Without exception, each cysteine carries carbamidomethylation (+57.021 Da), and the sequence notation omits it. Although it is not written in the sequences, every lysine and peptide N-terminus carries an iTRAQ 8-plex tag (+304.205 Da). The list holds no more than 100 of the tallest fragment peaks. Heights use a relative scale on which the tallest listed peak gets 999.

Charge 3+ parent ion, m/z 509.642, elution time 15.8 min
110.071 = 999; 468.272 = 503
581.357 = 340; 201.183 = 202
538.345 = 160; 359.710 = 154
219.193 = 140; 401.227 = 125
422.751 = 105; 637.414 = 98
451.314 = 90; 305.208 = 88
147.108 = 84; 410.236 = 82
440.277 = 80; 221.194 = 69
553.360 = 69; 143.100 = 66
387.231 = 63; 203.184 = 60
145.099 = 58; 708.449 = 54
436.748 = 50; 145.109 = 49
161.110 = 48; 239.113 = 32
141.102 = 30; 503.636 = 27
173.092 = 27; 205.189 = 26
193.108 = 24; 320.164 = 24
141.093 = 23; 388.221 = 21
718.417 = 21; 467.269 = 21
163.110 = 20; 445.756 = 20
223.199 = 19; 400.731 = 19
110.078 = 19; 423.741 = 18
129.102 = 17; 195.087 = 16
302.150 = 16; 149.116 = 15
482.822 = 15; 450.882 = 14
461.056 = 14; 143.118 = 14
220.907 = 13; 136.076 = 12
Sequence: YIHTAVSK - near certain
PTMs: only the fixed ones
Molecular formula: C56[13C]14H115N17[15N]2O18
Calculated mass: 1525.9078 Da
Share of listed intensity explained: 69%
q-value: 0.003
Measured neutral mass: 1525.904 Da
Order not shown by the fragments: none
Peak annotations:
  110.071 immonium H
  136.076 immonium Y
  173.092 int(TA)
  239.113 int(HT)
  305.208 cleaved tag
  359.710 b3^2+
  401.227 b4-H2O^2+
  410.236 b4^2+
  436.748 b5-H2O^2+
  440.277 a1
  445.756 b5^2+
  451.314 y1
  468.272 b1
  503.636 p-H2O^3+
  538.345 y2
  553.360 a2
  581.357 b2
  637.414 y3
  708.449 y4
  718.417 b3

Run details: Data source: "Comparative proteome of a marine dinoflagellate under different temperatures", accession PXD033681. Material from Prorocentrum donghaiense was analysed. Sample conditions: material: cells; medium: K medium in filtered seawater (30 psu); itraq mix: 19, 22, 25 and 28 °C, two biological replicates each. Proteolysis was carried out with trypsin. Data were collected with HCD fragmentation on Q Exactive.